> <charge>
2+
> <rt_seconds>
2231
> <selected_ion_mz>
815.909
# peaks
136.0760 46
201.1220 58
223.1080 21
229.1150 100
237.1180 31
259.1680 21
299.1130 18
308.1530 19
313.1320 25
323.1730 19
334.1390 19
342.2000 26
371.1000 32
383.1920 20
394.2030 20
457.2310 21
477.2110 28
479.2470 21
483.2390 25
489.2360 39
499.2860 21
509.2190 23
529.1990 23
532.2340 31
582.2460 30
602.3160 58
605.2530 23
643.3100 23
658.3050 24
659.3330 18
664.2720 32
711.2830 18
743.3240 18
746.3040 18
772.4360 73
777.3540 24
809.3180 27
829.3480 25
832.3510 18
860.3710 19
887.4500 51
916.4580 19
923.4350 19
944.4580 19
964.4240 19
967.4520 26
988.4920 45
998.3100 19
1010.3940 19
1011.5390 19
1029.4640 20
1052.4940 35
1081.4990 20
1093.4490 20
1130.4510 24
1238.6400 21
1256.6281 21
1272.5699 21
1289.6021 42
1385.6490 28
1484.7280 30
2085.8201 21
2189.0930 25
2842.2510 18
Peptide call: DLIDWTDGIAREVQ
Estimated confidence: 99%
Modifications: none
Theoretical neutral mass: 1629.7999 Da
Explained intensity: 36%
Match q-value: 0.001
Protein's organism: Homo sapiens
Neutral mass: 1629.803 Da
What each peak is: 201.1220: a2; 229.1150: b2; 342.2000: b3; 457.2310: b4; 602.3160: y5; 643.3100: b5; 772.4360: y7; 887.4500: y8; 988.4920: y9; 1029.4640: b9; 1238.6400: b11-H2O; 1256.6281: b11; 1272.5699: y11-NH3; 1289.6021: y11; 1385.6490: b12; 1484.7280: b13

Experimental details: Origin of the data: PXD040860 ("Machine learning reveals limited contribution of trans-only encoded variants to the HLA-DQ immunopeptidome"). organism=Homo sapiens. Conditions of this sample: run type: fraction series; strain: IHW09061; material: HLA-homozygous B lymphoblastoid cells; medium: RPMI with 15% fetal bovine serum and sodium pyruvate; extract: HLA-DQ-bound peptides (SPVL3 antibody affinity eluate); fraction: RP-HPLC fraction 24. No protease was used to prepare these peptides. Measured on TripleTOF 5600.